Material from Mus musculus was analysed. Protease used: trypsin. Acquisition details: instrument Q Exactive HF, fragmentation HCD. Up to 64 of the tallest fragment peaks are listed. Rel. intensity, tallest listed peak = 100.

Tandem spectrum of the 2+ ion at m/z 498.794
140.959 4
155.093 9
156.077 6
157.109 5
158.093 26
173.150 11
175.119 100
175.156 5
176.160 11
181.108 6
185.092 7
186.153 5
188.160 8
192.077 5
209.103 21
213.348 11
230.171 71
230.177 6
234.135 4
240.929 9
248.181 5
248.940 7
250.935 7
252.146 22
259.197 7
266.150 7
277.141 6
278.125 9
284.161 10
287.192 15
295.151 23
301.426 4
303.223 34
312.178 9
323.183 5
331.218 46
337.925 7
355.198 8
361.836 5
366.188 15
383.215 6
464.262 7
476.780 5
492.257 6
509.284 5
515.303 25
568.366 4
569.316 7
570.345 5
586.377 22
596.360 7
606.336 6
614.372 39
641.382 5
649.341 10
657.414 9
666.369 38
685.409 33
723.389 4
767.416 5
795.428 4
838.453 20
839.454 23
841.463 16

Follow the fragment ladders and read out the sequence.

Precursor record: m/z 498.794 | charge 2+ | neutral mass 995.573 Da.

We read the y series from the C-terminus, starting from water plus a proton (19.018):
y1 175.119: +156.101 = R
y2 312.178: +137.059 = H
y3 383.215: +71.037 = A
y5 569.316: +186.101 = a gap that fits S + V (order open)
y6 666.369: +97.053 = P
From the end of the y ladder to the whole peptide (MH+): 330.21 = T with the terminal +229.16

b series read N-terminus first; origin at a proton (1.007):
b1 331.218: +330.211 = T with the terminal +229.16
b3 515.303: +184.085 = a gap that fits P + S (order open)
b4 614.372: +99.069 = V
b5 685.409: +71.037 = A
MH+ - H2O - last b ion: 293.16 = a gap that fits H + R (order open)

From b 515.303, y 569.316 and the neutral mass: 87.03 = S

The peptide (tmt)-TPSVAHR is the match, with a theoretical mass of 995.572 Da.

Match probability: 0.99
What each peak is:
- 175.119: y1
- 312.178: y2
- 383.215: y3
- 569.316: y5
- 666.369: y6
- 331.218: b1
- 515.303: b3
- 614.372: b4
- 685.409: b5
- 157.109: y1-18
- 158.093: y1-17
- 295.151: y2-17
- 366.188: y3-17
- 649.341: y6-17
- 596.360: b4-18
- 303.223: a1
- 586.377: a4
- 657.414: a5
- 181.108: int AH-28
- 185.092: int PS
- 209.103: int AH
- 266.150: int PSV-18
- 284.161: int PSV
- 355.198: int PSVA
- 492.257: int PSVAH
- 230.171: cleaved tag